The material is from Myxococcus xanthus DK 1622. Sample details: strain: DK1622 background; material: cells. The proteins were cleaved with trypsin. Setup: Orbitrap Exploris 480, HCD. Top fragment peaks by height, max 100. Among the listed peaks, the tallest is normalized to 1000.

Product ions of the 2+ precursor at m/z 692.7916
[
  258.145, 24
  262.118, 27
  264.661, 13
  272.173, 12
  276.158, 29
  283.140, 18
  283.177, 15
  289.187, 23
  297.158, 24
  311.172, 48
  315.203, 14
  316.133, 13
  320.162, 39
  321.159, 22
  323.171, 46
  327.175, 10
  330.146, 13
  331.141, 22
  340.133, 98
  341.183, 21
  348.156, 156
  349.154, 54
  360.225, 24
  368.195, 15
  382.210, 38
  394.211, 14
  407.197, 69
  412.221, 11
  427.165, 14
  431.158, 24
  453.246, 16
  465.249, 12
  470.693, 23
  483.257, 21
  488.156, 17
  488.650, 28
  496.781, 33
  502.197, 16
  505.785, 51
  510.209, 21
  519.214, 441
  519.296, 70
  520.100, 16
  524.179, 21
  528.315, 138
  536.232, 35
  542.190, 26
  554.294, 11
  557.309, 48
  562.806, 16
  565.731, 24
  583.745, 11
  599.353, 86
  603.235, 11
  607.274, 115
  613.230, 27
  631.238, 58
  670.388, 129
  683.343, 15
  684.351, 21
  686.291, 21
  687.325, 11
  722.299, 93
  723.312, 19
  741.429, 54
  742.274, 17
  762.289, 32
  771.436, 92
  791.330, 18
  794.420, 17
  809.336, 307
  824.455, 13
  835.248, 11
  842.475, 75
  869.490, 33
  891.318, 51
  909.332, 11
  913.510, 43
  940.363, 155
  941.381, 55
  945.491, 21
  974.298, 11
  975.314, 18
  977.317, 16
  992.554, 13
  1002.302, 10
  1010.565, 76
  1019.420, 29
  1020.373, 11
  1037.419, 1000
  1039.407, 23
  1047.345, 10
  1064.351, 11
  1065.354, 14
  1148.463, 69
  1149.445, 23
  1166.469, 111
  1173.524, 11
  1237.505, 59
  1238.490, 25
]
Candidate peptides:
1. FAEPMSDAEMEK (0.99)
PTMs: none; Formula: C58H89N13O22S2; Intensity explained: 57%; Cleavages seen: 11 of 11; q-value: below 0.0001; Protein's organism: Myxococcus xanthus; Neutral mass: 1383.569 Da; Stretches of unproven order: none
Labelled peaks:
  1037.42 y9
  519.21 y9++
  809.34 y7
  348.16 b3
  940.36 y8
  607.27 y5
  1166.47 y10
  722.30 y6
  1148.46 y10-H2O
  407.20 y3
  1237.51 y11
  631.24 int. PMSDAE
  320.16 a3
  536.23 y4
  276.16 y2
  1019.42 y9-H2O
  1238.49 b11
  431.16 int. PMSD
  258.15 y2-H2O
  1149.45 y10-NH3
  470.69 y8++
  510.21 y9-H2O++
  791.33 y7-H2O
  502.20 int. PMSDA
  316.13 int. PMS
  330.15 b3-H2O
  583.75 y10++
Probable second peptide in the scan: FGGSPAQALGGQAPK, 2+, precursor 693.37. Ions: b3 262.12, y3 315.20, y7 670.39, y8 741.43